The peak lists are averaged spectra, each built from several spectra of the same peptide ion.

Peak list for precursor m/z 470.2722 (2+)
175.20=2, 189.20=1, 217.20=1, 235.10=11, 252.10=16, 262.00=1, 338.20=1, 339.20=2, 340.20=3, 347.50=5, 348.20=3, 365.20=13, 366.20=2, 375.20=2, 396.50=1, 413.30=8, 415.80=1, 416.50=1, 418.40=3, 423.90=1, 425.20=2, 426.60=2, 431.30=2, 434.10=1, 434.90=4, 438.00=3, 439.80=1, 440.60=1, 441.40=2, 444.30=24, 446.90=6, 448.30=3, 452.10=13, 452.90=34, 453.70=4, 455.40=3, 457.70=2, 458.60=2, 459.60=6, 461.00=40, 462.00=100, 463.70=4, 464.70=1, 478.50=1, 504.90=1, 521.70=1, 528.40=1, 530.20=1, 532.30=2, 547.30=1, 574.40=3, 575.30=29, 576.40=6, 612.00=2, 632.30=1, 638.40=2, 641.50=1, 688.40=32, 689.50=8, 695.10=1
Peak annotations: y5 575.30, y6 688.40, y7++ 413.30, b2 252.10, b3 365.20, y4-H2O 444.30, b2-NH3 235.10, b3-NH3 348.20, p-H2O++ 461.00, b3 M+1 366.20, y5 M+1 576.40, y6 M+1 689.50
Likeliest peptide: NHLLSISR, probability 99%
Elemental formula: C40H70N14O12 | Theoretical neutral mass: 938.5298 Da | Share of listed intensity explained: 44% | Protein: Uncharacterized oxidoreductase C16H5.14c (SPBC16H5.14c, Q1MTR7)

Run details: This sample is of Schizosaccharomyces pombe origin. Which fragmentation method? CID. Fragment masses are of low resolution, good to about 0.5 m/z.